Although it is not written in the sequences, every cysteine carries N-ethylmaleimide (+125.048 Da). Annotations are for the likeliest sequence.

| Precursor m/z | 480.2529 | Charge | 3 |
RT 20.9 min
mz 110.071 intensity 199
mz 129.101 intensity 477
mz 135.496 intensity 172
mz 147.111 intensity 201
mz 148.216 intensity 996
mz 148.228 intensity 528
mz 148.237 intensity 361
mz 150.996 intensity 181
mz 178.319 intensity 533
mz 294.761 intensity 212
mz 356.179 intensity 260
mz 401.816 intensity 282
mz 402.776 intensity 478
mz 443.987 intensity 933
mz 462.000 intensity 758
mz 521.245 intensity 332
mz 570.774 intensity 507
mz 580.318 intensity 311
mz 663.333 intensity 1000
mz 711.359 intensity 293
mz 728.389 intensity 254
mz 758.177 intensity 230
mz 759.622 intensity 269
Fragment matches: 147.11 -> y1, 580.32 -> y4, 711.36 -> y5, 356.18 -> y5^2+, 521.25 -> y8^2+, 570.77 -> y9^2+, 663.33 -> y11^2+, 728.39 -> b7, 129.10 -> y1-H2O
Rank 1: LGKVSQDMYNRK (secure)
Mods: none; Theoretical neutral mass: 1437.7398 Da; Bond coverage: 6 of 11; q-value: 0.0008

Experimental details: The study's record names Yarrowia lipolytica and Rhodotorula toruloides. Recorded for this sample: strain: IFO0880; material: cells; method: label-free data-dependent acquisition, Orbitrap Fusion Lumos. The peptides come from proteins digested with trypsin. Fragmentation by HCD.